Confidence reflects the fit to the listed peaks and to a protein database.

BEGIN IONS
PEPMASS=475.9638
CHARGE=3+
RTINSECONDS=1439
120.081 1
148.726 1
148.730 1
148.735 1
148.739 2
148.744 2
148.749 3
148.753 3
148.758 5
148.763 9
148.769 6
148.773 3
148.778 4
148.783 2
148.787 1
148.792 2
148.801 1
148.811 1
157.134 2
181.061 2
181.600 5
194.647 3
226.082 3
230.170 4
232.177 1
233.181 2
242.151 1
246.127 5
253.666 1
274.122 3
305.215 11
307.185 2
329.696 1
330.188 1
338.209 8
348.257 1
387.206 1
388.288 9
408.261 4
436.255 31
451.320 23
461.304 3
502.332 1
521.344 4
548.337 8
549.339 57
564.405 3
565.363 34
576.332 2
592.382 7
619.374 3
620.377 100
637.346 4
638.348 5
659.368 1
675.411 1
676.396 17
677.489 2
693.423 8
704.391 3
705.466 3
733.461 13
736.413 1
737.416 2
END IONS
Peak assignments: 242.151 = internal IQ; 305.215 = intact tag; 408.261 = a1; 436.255 = b1; 451.320 = y1; 521.344 = a2; 548.337 = y2-NH3; 549.339 = b2; 565.363 = y2; 592.382 = a3; 620.377 = b3; 675.411 = y3-H2O; 676.396 = y3-NH3; 693.423 = y3; 705.466 = a4; 733.461 = b4
Leading candidate: [TMTpro]-MLAIQNK[TMTpro] (0.99)
Modifications: a TMTpro tag on the N-terminus and a TMTpro tag on K7
Formula: C51[13C]14H114N12[15N]4O16S
Bond coverage: 6 of 6
Protein: Tubulin beta-6 chain (Tubb6, Q922F4)
Protein positions: 330-336

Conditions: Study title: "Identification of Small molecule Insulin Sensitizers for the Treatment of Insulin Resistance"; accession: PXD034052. Biological source: Mus musculus. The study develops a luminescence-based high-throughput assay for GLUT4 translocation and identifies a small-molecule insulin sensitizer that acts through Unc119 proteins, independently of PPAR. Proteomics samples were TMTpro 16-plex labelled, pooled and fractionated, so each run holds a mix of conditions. Sample conditions: multiplex: pooled TMTpro-16plex channels of mixed experimental conditions. Protease for the digest: trypsin. Tandem mass spectra were obtained on Orbitrap Eclipse by means of HCD fragmentation.